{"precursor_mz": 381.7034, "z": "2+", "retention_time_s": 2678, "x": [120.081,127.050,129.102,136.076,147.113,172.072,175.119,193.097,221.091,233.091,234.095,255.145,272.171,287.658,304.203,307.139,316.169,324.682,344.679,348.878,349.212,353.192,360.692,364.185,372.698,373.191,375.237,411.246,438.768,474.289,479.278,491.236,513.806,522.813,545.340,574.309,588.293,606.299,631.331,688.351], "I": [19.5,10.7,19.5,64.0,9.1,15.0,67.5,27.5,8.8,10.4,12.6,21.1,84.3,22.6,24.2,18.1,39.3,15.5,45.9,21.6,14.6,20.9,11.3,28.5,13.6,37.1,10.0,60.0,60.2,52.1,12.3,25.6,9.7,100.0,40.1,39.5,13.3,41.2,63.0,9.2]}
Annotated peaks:
y1	175.119
y2	272.171
y5^2	324.682
y6^2	353.192
b3	172.072
b5	491.236
b6	588.293
y2-NH3	255.145
y3-NH3	411.246
y4-NH3	574.309
y4-NH3^2	287.658
y5-NH3	631.331
y5-NH3^2	316.169
y6-NH3	688.351
y6-NH3^2	344.679
prec-H2O^2	372.698
prec-NH3^2	373.191
int GY-CO	193.097
int GY	221.091
imm Y	136.076
Best match: GGGYRPR (prob. 0.98)
Modifications: none | Intensity explained: 57% | Backbone bonds with an ion: 5 of 6 | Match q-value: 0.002 | Specificity: one end was not made by the enzyme | Order not fixed by the main ion series: Y4-R5

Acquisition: The origin of the sample is Dicentrarchus labrax. Sample conditions: material: blood serum. Peptides were generated by digestion with trypsin. Instrument for these spectra: Orbitrap Exploris 480.